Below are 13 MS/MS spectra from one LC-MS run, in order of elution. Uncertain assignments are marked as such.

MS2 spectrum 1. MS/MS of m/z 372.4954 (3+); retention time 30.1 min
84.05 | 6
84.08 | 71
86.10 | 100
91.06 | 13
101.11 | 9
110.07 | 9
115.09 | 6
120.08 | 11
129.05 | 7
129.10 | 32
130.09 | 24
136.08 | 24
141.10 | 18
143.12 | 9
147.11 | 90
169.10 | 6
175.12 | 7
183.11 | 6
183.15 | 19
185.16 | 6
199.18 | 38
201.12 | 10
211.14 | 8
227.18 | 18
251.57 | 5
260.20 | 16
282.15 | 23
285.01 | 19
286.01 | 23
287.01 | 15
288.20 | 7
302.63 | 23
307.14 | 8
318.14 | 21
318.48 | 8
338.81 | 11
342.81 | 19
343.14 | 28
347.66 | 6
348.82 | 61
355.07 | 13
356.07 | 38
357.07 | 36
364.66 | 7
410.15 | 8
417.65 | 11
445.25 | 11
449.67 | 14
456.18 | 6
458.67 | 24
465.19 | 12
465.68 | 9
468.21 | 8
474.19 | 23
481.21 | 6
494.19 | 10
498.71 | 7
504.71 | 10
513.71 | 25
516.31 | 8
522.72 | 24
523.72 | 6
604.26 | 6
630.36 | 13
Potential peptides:
1) APILSDSSC[+57.0215]K with a calcium ion in place of two protons (+37.947 Da); the site is not settled - strong
Protein's organism: Bos taurus
Peak assignments: 84.08 -> immonium K-NH3; 86.10 -> immonium L/I; 101.11 -> immonium K; 129.10 -> y1-H2O+; 130.09 -> y1-NH3+; 141.10 -> a2+; 147.11 -> y1+; 169.10 -> b2+; 307.14 -> y2+; 348.82 -> y9+++; 417.65 -> y7++; 465.19 -> y8-H2O++; 465.68 -> y8-NH3++; 474.19 -> y8++; 481.21 -> y4+; 513.71 -> y9-H2O++; 522.72 -> y9++

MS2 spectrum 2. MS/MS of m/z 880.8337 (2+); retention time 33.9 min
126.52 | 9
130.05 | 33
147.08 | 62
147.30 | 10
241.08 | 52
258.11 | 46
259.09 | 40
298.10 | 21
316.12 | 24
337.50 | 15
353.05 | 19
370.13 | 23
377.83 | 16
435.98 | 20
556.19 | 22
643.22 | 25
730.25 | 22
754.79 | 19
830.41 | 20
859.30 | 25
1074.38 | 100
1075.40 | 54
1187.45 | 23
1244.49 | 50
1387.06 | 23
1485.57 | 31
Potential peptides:
1) EEEEGISQESSEEEQ + a sodium ion in place of a proton (+21.982 Da) (site open) - strong
Peak assignments: 130.05 -> y1-NH3+; 147.08 -> y1+; 241.08 -> b2-H2O+; 258.11 -> internal QE; 259.09 -> b2+; 298.10 -> y2+; 316.12 -> internal EEG; 370.13 -> b3-H2O+; 556.19 -> y4+; 643.22 -> y5+; 730.25 -> y6+; 859.30 -> y7+; 1074.38 -> y9+; 1187.45 -> y10+; 1244.49 -> y11+; 1485.57 -> y13-NH3+

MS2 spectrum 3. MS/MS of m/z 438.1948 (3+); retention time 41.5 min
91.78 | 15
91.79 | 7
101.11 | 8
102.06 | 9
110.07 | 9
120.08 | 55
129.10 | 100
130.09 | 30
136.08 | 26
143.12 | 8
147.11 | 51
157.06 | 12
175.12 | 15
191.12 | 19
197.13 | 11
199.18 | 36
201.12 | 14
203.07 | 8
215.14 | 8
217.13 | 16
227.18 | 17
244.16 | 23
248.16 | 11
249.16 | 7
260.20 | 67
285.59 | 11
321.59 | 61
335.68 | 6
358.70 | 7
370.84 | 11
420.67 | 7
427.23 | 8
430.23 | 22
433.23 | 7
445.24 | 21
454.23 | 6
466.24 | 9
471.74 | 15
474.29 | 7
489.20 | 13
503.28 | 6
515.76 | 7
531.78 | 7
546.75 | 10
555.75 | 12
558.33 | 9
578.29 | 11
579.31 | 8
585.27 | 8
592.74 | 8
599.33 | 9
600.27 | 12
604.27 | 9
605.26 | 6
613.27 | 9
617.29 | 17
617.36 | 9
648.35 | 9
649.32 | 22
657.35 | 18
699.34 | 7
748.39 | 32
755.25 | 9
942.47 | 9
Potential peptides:
1) SDANTDLIGGSPK with a calcium ion in place of two protons (+37.947 Da) (unlocalised) - strong
Protein's organism: Mus musculus
Peak assignments: 101.11 -> immonium K; 129.10 -> y1-H2O+; 130.09 -> y1-NH3+; 147.11 -> y1+; 203.07 -> b2+; 244.16 -> y2+; 370.84 -> y11+++; 427.23 -> y5-H2O+; 445.24 -> y5+; 489.20 -> b5+; 546.75 -> y11-H2O++; 555.75 -> y11++; 558.33 -> y6+; 604.27 -> y12-H2O++; 613.27 -> y12++; 755.25 -> b7+

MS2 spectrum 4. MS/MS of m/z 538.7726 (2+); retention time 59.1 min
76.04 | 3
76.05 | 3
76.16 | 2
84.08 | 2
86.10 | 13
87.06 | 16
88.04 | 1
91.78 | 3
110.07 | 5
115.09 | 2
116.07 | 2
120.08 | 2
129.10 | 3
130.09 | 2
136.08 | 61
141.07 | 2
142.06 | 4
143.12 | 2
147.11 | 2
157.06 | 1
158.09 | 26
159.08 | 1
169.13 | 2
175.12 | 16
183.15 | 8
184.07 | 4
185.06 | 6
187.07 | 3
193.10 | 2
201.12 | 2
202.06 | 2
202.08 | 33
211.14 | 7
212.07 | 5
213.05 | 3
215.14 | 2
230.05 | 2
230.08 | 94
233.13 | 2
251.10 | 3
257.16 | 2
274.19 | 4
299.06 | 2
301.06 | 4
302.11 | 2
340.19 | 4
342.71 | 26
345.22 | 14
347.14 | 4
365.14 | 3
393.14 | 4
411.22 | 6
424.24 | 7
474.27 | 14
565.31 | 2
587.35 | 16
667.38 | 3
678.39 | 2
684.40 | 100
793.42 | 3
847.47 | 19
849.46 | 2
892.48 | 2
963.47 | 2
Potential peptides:
1) [+57.0215]-GDYPLEAVR - moderate
2) GD[+57.0215]YPLEAVR - very weak
Too few site-determining ions to place the modification firmly.
Peak assignments, taking the likeliest candidate: 86.10 -> immonium L/I; 87.06 -> a1+; 88.04 -> immonium D; 136.08 -> immonium Y; 158.09 -> y1-NH3+; 175.12 -> y1+; 183.15 -> internal PL-CO; 202.08 -> a2+; 211.14 -> internal PL; 212.07 -> b2-H2O+; 230.08 -> b2+; 257.16 -> y2-NH3+; 274.19 -> y2+; 340.19 -> internal PLE; 342.71 -> y6++; 345.22 -> y3+; 365.14 -> a3+; 393.14 -> b3+; 411.22 -> internal PLEA; 424.24 -> y7++; 474.27 -> y4+; 587.35 -> y5+; 667.38 -> y6-NH3+; 684.40 -> y6+; 847.47 -> y7+

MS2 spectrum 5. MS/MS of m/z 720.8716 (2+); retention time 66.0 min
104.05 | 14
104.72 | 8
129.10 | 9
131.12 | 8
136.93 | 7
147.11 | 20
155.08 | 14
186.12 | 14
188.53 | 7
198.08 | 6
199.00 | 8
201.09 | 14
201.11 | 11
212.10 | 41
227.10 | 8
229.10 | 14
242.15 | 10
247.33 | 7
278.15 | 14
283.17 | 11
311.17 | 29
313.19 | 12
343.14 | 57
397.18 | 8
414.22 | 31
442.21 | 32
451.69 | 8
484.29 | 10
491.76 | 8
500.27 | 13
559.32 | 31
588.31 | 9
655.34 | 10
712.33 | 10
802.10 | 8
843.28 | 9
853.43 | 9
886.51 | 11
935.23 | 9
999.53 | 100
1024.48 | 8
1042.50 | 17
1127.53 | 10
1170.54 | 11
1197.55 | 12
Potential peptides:
1) MPNVPNTQPAIMK - very strong
Protein's organism: Mus musculus
Order taken from the database: M1-P2, P5-Q8, P9-I11
Peak assignments: 104.05 -> immonium M; 129.10 -> y1-H2O+; 147.11 -> y1+; 201.11 -> a2+; 212.10 -> internal PN; 229.10 -> b2+; 278.15 -> y2+; 311.17 -> internal PNV; 343.14 -> b3+; 414.22 -> a4+; 442.21 -> b4+; 500.27 -> y9++; 559.32 -> y5+; 999.53 -> y9+

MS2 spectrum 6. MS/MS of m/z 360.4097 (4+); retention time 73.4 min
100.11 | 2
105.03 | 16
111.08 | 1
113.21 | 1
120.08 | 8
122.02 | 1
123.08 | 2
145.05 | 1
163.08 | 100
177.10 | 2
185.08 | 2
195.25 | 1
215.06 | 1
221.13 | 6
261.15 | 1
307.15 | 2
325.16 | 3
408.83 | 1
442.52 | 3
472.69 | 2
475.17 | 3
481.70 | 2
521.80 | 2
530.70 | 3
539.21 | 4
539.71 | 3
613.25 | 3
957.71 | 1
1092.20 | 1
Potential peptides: no confident match

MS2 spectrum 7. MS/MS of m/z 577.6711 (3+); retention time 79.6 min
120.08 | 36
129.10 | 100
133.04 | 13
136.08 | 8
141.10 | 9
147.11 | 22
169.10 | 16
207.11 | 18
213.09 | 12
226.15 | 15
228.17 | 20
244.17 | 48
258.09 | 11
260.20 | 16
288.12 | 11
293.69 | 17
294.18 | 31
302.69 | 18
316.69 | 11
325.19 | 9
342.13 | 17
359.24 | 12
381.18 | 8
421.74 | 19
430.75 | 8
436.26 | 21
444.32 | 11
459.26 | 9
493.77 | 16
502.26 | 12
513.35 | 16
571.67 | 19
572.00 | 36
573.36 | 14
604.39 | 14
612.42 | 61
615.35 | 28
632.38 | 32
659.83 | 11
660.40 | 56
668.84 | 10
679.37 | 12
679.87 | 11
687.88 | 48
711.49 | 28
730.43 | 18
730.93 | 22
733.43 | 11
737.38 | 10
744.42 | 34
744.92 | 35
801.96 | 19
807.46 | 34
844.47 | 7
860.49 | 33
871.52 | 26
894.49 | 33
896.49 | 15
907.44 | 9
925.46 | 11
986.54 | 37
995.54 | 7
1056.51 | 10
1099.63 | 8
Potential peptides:
1) QYK[+42.0470]GIIDC[+57.0215]VVRIPK - strong
Order taken from the database: Q1-I5
Peak assignments: 129.10 -> y1-H2O+; 133.04 -> immonium C(cam); 136.08 -> immonium Y; 147.11 -> y1+; 226.15 -> y2-H2O+; 228.17 -> internal K[+42.0470]G; 244.17 -> y2+; 316.69 -> b5++; 421.74 -> b7-H2O++; 430.75 -> b7++; 436.26 -> y7++; 493.77 -> y8++; 502.26 -> b4-NH3+; 513.35 -> y4+; 571.67 -> precursor-H2O+++; 572.00 -> precursor-NH3+++; 612.42 -> y5+; 615.35 -> b5-NH3+; 632.38 -> b5+; 687.88 -> b11++; 711.49 -> y6+; 744.42 -> b12++; 744.92 -> b12++ isotope; 860.49 -> b7+; 871.52 -> y7+; 986.54 -> y8+; 1099.63 -> y9+

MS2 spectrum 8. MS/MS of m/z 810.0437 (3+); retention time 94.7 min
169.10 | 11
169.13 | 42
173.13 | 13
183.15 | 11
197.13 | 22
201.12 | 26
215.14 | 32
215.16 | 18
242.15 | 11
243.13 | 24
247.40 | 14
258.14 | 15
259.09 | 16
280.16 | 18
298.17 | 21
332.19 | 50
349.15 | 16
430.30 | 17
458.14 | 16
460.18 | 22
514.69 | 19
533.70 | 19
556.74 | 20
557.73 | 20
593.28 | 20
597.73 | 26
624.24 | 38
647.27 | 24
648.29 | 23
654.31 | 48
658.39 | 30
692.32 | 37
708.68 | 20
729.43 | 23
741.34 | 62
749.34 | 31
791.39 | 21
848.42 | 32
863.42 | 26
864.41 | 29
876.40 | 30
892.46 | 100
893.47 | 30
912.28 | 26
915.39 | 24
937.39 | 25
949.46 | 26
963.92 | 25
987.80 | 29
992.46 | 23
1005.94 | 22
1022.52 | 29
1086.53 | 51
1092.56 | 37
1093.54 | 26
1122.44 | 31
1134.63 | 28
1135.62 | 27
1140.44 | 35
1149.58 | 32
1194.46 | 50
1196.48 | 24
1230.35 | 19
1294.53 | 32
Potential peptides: unknown

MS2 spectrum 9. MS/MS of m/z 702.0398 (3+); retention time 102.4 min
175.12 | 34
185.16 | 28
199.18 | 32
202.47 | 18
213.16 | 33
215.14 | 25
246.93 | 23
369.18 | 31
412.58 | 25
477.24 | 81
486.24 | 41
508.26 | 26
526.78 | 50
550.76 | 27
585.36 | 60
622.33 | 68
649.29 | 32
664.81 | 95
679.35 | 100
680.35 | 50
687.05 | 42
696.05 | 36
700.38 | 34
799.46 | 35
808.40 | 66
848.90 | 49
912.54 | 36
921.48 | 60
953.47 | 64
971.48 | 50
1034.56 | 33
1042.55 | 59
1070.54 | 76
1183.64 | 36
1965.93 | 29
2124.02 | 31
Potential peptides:
1) N[+0.9840]SDRTPLVSVLLEGPPHSGK - strong
Protein's organism: Mus musculus
Order taken from the database: N1-S9, P15-K20
Peak assignments: 185.16 -> internal LV-CO; 213.16 -> internal LV; 477.24 -> b9-H2O++; 486.24 -> b9++; 508.26 -> y5-NH3+; 526.78 -> b10-H2O++; 622.33 -> y6+; 679.35 -> y7+; 696.05 -> precursor-H2O+++; 808.40 -> y8+; 921.48 -> y9+; 953.47 -> b9-H2O+; 971.48 -> b9+; 1034.56 -> y10+; 1042.55 -> a10+; 1070.54 -> b10+; 1183.64 -> b11+

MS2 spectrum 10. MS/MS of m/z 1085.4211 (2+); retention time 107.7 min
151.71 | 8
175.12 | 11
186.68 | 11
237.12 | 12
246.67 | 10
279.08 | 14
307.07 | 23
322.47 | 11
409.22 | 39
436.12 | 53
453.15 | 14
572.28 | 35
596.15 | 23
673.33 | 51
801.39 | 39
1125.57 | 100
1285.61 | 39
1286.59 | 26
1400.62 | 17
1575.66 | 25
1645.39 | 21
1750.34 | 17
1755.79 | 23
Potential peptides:
1) C[+39.9949]YEC[+57.0215]SSDC[+57.0215]PNLQTYFSR - moderate
Peak assignments: 175.12 -> y1+; 279.08 -> a2+; 307.07 -> b2+; 409.22 -> y3+; 436.12 -> b3+; 572.28 -> y4+; 596.15 -> b4+; 673.33 -> y5+; 801.39 -> y6+; 1125.57 -> y9+; 1285.61 -> y10+; 1400.62 -> y11+

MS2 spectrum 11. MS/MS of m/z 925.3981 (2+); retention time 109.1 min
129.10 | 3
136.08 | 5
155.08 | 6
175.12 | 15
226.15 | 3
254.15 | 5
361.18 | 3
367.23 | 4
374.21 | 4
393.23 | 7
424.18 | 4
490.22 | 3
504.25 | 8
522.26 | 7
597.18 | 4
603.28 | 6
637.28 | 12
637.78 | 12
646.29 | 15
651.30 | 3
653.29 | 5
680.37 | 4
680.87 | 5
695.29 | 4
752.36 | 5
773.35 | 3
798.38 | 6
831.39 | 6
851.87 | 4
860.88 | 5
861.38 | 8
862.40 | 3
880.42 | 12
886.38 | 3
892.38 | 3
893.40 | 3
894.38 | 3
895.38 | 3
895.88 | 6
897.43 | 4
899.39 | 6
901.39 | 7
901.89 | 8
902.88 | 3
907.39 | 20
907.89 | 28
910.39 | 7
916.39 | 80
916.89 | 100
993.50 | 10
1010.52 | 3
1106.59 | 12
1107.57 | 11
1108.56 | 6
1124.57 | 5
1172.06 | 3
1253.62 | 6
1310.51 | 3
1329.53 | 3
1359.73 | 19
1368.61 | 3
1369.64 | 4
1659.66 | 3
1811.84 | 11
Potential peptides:
1) ESVQDENLVFEEFAR with a calcium ion in place of two protons (+37.947 Da) (unlocalised) - strong
Protein's organism: Mus musculus
Peak assignments: 175.12 -> y1+; 393.23 -> y3+; 504.25 -> y4-H2O+; 522.26 -> y4+; 597.18 -> b5+; 651.30 -> y5+; 695.29 -> y11-NH3++; 798.38 -> y6+; 851.87 -> y14-H2O++; 860.88 -> y14++; 861.38 -> y14++ isotope; 880.42 -> y7-NH3+; 897.43 -> y7+; 916.39 -> precursor-H2O++; 916.89 -> precursor-NH3++; 993.50 -> y8-NH3+; 1010.52 -> y8+; 1124.57 -> y9+; 1253.62 -> y10+; 1310.51 -> b11-H2O+

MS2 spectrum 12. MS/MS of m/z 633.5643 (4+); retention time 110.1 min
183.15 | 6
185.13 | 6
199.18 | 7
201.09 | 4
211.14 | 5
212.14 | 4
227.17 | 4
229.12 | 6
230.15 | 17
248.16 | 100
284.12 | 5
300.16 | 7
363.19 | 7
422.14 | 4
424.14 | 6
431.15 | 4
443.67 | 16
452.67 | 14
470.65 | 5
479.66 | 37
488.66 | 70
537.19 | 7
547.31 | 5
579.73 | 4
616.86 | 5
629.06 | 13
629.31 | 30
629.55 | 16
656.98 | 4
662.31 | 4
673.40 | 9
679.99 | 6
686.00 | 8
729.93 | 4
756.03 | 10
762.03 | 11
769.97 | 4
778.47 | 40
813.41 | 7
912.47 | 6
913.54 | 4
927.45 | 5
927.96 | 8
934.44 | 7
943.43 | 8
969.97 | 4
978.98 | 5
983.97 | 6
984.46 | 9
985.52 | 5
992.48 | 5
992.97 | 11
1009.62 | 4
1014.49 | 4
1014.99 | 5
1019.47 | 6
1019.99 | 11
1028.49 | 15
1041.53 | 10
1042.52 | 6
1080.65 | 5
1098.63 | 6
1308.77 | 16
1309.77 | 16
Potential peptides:
1) EATESFASDPILYRPVAVALDTK plus a calcium ion in place of two protons (+37.947 Da), site not determined - strong
Protein's organism: Mus musculus
Peak assignments: 183.15 -> internal PI-CO; 185.13 -> internal AL; 199.18 -> internal IL-CO; 201.09 -> b2+; 211.14 -> internal PI; 227.17 -> internal IL; 229.12 -> internal LD; 230.15 -> y2-H2O+; 248.16 -> y2+; 284.12 -> b3-H2O+; 300.16 -> internal ALD; 363.19 -> y3+; 547.31 -> y5+; 616.86 -> y11++; 629.06 -> precursor-H2O++++; 629.31 -> precursor-NH3++++; 673.40 -> y12++; 729.93 -> y13++; 769.97 -> y14-NH3++; 778.47 -> y14++; 913.54 -> y9+; 934.44 -> b17-H2O++; 943.43 -> b17++; 983.97 -> b18-H2O++; 984.46 -> b18-NH3++; 992.97 -> b18++; 1019.47 -> b19-H2O++; 1019.99 -> b19-NH3++; 1028.49 -> b19++; 1042.52 -> y19-NH3++

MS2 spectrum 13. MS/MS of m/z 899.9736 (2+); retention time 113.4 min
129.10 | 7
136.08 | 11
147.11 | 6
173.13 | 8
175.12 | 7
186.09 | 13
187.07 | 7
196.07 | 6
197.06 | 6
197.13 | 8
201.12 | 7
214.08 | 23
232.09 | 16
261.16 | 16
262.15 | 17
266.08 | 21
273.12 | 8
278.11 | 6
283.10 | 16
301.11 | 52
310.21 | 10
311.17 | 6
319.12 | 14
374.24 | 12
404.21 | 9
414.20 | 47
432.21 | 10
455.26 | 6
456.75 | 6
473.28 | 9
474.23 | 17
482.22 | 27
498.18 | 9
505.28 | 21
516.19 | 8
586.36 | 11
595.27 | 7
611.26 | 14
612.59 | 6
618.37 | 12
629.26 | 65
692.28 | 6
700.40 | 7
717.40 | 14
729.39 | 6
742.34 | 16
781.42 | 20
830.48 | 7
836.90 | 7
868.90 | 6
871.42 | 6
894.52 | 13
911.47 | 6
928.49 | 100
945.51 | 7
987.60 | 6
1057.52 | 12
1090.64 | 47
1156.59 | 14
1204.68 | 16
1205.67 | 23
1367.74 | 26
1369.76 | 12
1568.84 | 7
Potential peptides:
1) [+57.0215]-SSSIYNPVIYIMLNK - moderate
Peak assignments: 129.10 -> y1-H2O+; 136.08 -> immonium Y; 147.11 -> y1+; 214.08 -> b2-H2O+; 232.09 -> b2+; 261.16 -> y2+; 301.11 -> b3-H2O+; 310.21 -> internal PVI; 311.17 -> internal NPV; 319.12 -> b3+; 374.24 -> y3+; 404.21 -> a4+; 414.20 -> b4-H2O+; 432.21 -> b4+; 473.28 -> internal PVIY; 505.28 -> y4+; 586.36 -> internal PVIYI; 595.27 -> b5+; 618.37 -> y5+; 692.28 -> b6-NH3+; 717.40 -> internal PVIYIM; 781.42 -> y6+; 894.52 -> y7+; 1090.64 -> y9+; 1204.68 -> y10+; 1367.74 -> y11+

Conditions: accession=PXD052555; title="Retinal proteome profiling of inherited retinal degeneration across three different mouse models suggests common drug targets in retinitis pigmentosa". Species: Mus musculus. Retinal proteomes of inherited retinal degeneration mouse models were compared with age- and sex-matched wild-type mice to find shared disease pathways and possible drug targets in retinitis pigmentosa. This set holds the rd10 cohort reared in darkness to postnatal day 28, then moved to cyclic light and sampled at postnatal day 38, with 6 rd10 and 6 wild-type retinas analysed by data-dependent acquisition. Experimental condition: material: retina; genotype: wild type; health: healthy; time: postnatal day 38; setting: dark rearing to postnatal day 28, then cyclic light rearing for 9 days; sex: male. Proteins were proteolysed with trypsin. How were the spectra acquired? On Q Exactive, using HCD.